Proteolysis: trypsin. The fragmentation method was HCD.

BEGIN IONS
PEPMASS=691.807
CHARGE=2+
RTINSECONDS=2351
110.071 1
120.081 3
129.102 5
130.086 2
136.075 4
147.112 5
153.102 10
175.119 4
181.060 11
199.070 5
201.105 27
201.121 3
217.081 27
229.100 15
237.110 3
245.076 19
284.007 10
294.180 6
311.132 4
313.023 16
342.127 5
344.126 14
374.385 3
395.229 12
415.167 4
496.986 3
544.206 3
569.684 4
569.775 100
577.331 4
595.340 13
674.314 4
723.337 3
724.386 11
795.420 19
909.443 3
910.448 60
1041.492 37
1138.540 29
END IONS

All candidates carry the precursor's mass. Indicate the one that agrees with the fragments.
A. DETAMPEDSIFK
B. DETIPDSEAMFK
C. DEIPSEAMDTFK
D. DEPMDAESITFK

D

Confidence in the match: 99%
Matched peaks: 120.08: imm F; 129.10: y1-18; 130.09: y1-17; 147.11: y1; 201.11: int PM-28; 201.12: int SI; 217.08: a2; 229.10: int PM; 245.08: b2; 294.18: y2; 342.13: b3; 344.13: int PMD; 395.23: y3; 544.21: int PMDAE; 569.78: y10(2+); 577.33: y5-18; 595.34: y5; 724.39: y6; 795.42: y7; 910.45: y8; 1041.49: y9; 1138.54: y10